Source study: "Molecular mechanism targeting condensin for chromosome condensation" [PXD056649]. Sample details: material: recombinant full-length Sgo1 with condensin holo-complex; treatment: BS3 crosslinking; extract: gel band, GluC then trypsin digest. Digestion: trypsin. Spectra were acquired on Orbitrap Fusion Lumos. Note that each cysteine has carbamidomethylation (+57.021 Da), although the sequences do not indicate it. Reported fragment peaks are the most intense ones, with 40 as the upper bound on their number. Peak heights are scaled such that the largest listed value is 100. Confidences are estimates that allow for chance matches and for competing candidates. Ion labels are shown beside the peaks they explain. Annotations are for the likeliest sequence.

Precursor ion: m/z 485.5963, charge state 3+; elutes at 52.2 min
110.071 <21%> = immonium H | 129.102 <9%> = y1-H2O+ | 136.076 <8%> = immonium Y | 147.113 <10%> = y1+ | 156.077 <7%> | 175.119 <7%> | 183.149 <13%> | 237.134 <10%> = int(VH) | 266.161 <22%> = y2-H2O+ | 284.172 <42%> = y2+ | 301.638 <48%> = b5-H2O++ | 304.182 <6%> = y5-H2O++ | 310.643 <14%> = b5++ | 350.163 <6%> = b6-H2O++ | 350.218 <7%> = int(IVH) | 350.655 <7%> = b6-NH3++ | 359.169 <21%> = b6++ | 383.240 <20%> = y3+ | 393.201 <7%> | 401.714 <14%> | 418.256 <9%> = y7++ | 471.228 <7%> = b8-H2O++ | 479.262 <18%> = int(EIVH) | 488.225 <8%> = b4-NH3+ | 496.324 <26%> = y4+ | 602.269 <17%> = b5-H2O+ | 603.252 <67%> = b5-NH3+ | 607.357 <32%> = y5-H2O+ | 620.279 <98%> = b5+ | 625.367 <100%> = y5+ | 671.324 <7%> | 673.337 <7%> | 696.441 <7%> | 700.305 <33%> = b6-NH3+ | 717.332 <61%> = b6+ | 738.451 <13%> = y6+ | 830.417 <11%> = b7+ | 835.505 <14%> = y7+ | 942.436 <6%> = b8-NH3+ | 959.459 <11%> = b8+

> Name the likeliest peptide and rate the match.
1) QYRGDPIEIVHK	0.99